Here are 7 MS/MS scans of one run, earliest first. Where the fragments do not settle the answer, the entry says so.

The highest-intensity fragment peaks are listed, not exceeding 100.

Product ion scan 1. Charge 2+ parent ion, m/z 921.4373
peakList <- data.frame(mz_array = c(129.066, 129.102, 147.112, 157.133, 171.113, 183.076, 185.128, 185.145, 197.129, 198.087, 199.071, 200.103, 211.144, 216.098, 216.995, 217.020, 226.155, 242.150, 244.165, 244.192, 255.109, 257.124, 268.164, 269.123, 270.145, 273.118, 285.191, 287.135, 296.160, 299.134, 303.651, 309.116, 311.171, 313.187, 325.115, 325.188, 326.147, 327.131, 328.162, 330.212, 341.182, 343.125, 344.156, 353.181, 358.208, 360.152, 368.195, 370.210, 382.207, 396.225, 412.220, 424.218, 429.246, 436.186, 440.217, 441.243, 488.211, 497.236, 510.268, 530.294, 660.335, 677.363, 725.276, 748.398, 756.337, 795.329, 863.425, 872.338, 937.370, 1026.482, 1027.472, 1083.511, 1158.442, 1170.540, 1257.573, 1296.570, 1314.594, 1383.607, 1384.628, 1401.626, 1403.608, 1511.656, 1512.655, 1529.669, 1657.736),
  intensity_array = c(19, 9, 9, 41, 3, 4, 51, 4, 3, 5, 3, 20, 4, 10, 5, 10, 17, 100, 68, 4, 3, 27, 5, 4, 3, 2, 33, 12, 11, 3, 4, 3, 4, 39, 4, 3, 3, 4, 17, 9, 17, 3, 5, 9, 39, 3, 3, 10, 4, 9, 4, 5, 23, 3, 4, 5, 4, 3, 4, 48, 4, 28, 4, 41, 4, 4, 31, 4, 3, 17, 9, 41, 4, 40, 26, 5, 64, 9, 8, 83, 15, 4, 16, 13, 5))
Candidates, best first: {"ALGAQSGSSGYDAFTANPK": "99%"}
Matched intensity: 82% | Precursor neutral mass: 1840.860 Da
Fragment annotation: 129.066 is internal GA, 129.102 is y1-H2O, 147.112 is y1, 157.133 is a2, 171.113 is internal LG, 185.128 is b2, 198.087 is internal QS-H2O, 200.103 is internal AQ, 216.098 is internal QS, 226.155 is y2-H2O, 242.150 is b3, 244.165 is y2, 255.109 is internal QSG-H2O, 257.124 is internal GAQ, 269.123 is internal AQS-H2O, 273.118 is internal QSG, 285.191 is a4, 287.135 is internal AQS, 313.187 is b4, 341.182 is y3-NH3, 344.156 is internal GAQS, 358.208 is y3, 360.152 is internal QSGS, 370.210 is internal LGAQ, 412.220 is y4-NH3, 424.218 is b5-NH3, 429.246 is y4, 441.243 is b5, 510.268 is b6-H2O, 530.294 is y5, 660.335 is y6-NH3, 677.363 is y6, 748.398 is y7, 756.337 is y15-H2O^2, 863.425 is y8, 1026.482 is y9, 1083.511 is y10, 1170.540 is y11, 1257.573 is y12, 1314.594 is y13, 1383.607 is y14-H2O, 1401.626 is y14, 1512.655 is y15-NH3, 1657.736 is y17

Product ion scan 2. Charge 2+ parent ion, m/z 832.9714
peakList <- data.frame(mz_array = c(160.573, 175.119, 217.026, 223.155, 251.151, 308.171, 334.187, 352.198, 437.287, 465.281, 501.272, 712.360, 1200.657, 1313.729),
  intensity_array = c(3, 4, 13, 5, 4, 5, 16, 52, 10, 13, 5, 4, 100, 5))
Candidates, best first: {"LTHIPSGIVVASTVDR": "60%", "another sequence or form": "40%"}
Precursor neutral mass: 1663.928 Da
Fragment annotation: 175.119 is y1, 223.155 is internal HI-CO, 251.151 is internal HI, 334.187 is b3-H2O, 352.198 is b3, 437.287 is a4, 465.281 is b4, 1200.657 is y12, 1313.729 is y13

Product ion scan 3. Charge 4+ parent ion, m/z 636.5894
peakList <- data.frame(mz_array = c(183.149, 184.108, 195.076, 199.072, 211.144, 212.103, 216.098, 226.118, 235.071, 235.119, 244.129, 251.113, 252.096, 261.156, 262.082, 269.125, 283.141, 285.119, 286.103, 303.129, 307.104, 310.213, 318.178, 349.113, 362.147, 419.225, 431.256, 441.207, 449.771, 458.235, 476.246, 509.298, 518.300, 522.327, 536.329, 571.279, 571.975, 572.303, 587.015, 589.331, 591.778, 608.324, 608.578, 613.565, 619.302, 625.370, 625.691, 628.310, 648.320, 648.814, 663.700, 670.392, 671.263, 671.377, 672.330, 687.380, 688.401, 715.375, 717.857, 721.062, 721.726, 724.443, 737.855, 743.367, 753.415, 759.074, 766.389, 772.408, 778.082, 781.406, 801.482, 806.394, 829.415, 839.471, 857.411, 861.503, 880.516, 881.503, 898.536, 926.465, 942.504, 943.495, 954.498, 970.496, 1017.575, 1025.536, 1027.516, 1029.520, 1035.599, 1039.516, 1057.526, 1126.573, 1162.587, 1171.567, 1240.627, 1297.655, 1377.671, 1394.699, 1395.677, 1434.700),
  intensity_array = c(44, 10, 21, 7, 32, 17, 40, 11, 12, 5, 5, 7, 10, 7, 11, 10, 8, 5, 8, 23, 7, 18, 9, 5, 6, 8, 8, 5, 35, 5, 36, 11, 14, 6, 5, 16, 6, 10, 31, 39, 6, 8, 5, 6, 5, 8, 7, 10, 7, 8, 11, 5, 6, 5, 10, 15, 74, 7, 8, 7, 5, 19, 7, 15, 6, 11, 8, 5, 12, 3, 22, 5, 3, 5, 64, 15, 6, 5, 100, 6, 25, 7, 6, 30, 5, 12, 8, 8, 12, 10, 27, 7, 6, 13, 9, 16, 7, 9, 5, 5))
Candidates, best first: {"NPGNTADDLRQNLVHPIVLGTGNK": "99%"}
Matched intensity: 55% | Precursor neutral mass: 2542.328 Da
Fragment annotation: 183.149 is internal PI-CO, 184.108 is a2, 195.076 is b2-NH3, 211.144 is internal PI, 212.103 is b2, 216.098 is internal NT, 235.119 is internal HP, 244.129 is y2-NH3, 251.113 is b3-H2O, 252.096 is b3-NH3, 261.156 is y2, 269.125 is b3, 310.213 is internal PIV, 318.178 is y3, 419.225 is y4, 441.207 is internal PGNTA, 449.771 is y9^2, 458.235 is y5-H2O, 476.246 is y5, 509.298 is y10-H2O^2, 518.300 is y10^2, 572.303 is y6-NH3, 587.015 is y16^3, 589.331 is y6, 591.778 is b11^2, 663.700 is y18^3, 670.392 is y7-H2O, 671.377 is y7-NH3, 687.380 is y19^3, 688.401 is y7, 721.062 is y20^3, 759.074 is y21^3, 778.082 is y22^3, 801.482 is y8, 881.503 is y9-NH3, 898.536 is y9, 1017.575 is y10-H2O, 1025.536 is b19-H2O^2, 1035.599 is y10

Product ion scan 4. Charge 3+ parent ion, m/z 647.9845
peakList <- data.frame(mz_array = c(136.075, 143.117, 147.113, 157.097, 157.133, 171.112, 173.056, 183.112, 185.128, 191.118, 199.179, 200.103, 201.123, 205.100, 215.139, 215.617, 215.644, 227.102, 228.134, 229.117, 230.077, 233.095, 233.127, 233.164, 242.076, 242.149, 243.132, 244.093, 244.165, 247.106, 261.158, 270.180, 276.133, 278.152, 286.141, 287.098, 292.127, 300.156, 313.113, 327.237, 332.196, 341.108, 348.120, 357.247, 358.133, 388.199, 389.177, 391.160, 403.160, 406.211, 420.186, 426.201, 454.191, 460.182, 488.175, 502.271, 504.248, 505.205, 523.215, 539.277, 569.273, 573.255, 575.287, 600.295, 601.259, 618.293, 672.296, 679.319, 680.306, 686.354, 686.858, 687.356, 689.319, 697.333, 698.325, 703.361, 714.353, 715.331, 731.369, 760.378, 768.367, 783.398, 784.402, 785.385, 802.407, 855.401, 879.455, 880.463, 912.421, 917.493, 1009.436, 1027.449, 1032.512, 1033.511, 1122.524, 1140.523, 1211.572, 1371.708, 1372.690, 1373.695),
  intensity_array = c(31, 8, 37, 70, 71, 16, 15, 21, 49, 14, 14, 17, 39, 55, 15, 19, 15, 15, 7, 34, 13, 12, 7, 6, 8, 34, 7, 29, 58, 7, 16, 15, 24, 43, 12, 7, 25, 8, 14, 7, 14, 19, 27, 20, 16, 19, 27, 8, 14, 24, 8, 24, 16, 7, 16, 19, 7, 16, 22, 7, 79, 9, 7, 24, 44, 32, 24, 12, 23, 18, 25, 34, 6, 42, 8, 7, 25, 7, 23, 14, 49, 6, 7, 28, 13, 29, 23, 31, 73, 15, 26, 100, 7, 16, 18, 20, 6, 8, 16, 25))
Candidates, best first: {"LNDGAFLALDGSAQYQMK": "99%"}
Matched intensity: 41% | Precursor neutral mass: 1940.932 Da
Fragment annotation: 136.075 is imm. Y, 147.113 is y1, 228.134 is b2, 244.093 is internal DGA, 276.133 is internal GAF, 278.152 is y2, 286.141 is internal LDG, 287.098 is internal NDG, 300.156 is internal ALD, 332.196 is internal AFL, 358.133 is internal NDGA, 388.199 is y3-H2O, 391.160 is internal DGAF, 406.211 is y3, 420.186 is internal QYQ, 454.191 is b5-NH3, 569.273 is y4, 601.259 is b6-NH3, 618.293 is b6, 680.306 is y5-NH3, 697.333 is y5, 731.369 is b7, 768.367 is y6, 784.402 is b8-H2O, 785.385 is b8-NH3, 802.407 is b8, 855.401 is y7, 912.421 is y8, 1009.436 is y9-H2O, 1027.449 is y9, 1122.524 is y10-H2O, 1140.523 is y10, 1211.572 is y11

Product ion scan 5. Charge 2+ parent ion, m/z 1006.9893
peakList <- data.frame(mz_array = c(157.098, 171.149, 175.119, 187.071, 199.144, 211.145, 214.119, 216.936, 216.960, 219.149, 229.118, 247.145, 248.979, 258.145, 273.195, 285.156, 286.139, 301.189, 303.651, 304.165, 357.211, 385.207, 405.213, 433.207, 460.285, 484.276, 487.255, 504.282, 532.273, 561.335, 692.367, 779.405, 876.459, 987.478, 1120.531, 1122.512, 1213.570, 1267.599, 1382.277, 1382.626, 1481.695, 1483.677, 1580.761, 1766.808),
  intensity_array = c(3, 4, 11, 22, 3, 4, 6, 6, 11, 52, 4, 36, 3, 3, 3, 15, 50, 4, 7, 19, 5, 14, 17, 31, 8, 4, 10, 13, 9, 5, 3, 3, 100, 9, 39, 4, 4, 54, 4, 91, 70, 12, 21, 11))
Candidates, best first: {"FVGEVVDFDEPSMTATIR": "99%"}
Matched intensity: 87% | Precursor neutral mass: 2011.964 Da
Fragment annotation: 157.098 is internal VG, 171.149 is internal VV-CO, 175.119 is y1, 187.071 is internal GE, 199.144 is internal VV, 219.149 is a2, 229.118 is internal EV, 247.145 is b2, 286.139 is internal VGE, 304.165 is b3, 385.207 is internal VGEV, 405.213 is a4, 433.207 is b4, 460.285 is y4, 504.282 is a5, 532.273 is b5, 561.335 is y5, 692.367 is y6, 779.405 is y7, 876.459 is y8, 987.478 is y9-H2O, 1120.531 is y10, 1267.599 is y11, 1382.626 is y12, 1481.695 is y13, 1580.761 is y14, 1766.808 is y16

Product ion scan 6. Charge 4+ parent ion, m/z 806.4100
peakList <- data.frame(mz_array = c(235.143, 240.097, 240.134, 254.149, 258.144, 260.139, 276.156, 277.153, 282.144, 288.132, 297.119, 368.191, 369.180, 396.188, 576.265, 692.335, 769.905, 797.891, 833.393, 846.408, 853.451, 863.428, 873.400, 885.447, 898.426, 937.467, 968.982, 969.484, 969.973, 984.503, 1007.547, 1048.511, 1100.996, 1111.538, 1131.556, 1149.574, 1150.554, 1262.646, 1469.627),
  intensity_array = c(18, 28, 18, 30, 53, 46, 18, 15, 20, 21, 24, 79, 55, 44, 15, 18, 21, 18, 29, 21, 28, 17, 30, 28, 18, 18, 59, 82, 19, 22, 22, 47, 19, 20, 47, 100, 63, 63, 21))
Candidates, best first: {"QGAGVVYLDVFHPDIMAFLSTKKENADEK": "90%"}
Matched intensity: 52% | Precursor neutral mass: 3221.611 Da
Fragment annotation: 240.097 is b3-NH3, 258.144 is y2-H2O, 276.156 is y2, 277.153 is internal YL, 297.119 is b4-NH3, 396.188 is b5-NH3, 576.265 is y5, 797.891 is b15-NH3^2, 833.393 is y7, 885.447 is b9-H2O, 898.426 is b17-H2O^2, 937.467 is y24^3, 968.982 is y17^2, 969.484 is y17^2 13C, 984.503 is b10-H2O, 1131.556 is b21^2, 1149.574 is b11, 1262.646 is y11

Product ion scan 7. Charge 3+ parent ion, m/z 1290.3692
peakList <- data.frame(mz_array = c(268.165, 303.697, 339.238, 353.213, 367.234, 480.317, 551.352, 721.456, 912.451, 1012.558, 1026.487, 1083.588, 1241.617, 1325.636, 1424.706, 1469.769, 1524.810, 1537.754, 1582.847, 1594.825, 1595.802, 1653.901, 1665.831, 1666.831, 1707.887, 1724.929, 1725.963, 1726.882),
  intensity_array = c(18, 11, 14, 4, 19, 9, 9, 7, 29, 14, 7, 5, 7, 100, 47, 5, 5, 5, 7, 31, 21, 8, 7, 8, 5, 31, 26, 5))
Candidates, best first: {"TVGIIGEDKVAGSIEIAAPLGVLAGIVPTTNPTSTTMFK": "90%"}
Matched intensity: 80% | Precursor neutral mass: 3868.086 Da
Fragment annotation: 268.165 is internal PLG, 353.213 is b4-H2O, 367.234 is internal PLGV, 480.317 is internal PLGVL, 551.352 is internal PLGVLA, 912.451 is y8, 1012.558 is b10, 1026.487 is y9, 1083.588 is b11, 1325.636 is y12, 1424.706 is y13, 1469.769 is b15, 1537.754 is y14, 1582.847 is b16, 1594.825 is y15, 1653.901 is b17, 1665.831 is y16, 1666.831 is y16 13C, 1707.887 is b18-NH3, 1724.929 is b18

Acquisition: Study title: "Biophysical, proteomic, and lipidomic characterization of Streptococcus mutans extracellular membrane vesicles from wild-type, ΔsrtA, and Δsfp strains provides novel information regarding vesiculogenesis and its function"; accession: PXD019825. The material is from Streptococcus mutans serotype C. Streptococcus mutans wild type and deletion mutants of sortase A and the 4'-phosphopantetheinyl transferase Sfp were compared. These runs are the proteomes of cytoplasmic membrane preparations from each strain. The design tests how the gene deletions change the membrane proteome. Conditions of this sample: material: cytoplasmic membrane; medium: Terleckyj defined medium; genotype: srtA deletion. Enzyme used for proteolysis: trypsin. Instrument = Q Exactive HF.